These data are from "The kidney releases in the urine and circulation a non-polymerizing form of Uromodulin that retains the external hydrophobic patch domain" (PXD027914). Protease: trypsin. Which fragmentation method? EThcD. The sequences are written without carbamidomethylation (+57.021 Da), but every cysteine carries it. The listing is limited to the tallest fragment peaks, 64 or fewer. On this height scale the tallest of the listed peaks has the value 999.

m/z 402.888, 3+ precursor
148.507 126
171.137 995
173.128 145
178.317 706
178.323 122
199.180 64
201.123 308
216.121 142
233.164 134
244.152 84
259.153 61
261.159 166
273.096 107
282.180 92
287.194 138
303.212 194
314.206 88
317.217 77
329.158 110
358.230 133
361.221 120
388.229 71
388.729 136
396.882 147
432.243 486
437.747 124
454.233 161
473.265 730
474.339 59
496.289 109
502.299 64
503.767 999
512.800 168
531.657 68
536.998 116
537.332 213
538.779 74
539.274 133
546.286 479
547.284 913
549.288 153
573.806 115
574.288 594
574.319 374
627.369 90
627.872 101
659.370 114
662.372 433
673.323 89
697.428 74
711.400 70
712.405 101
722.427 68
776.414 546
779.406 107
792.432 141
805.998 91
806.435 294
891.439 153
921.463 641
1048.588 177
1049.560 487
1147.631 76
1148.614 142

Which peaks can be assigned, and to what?
303.21	y_2
792.43	y_6
454.23	y_7^2
503.77	y_8^2
547.28	y_9^2
287.19	z_2
549.29	z_4
662.37	z_5
776.41	z_6
891.44	z_7
539.27	z_9^2
201.12	b_2
317.22	c_3
432.24	c_4
546.29	c_5
659.37	c_6
806.44	c_7
921.46	c_8
1049.56	c_9
282.18	b_3-18
173.13	a_2
396.88	precursor-18^3
233.16	int. LF-28
261.16	int. LF

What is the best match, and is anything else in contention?
1) LSVDNLFDKR (very strong)

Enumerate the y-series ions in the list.
y2, y6, y7, y8 and y9.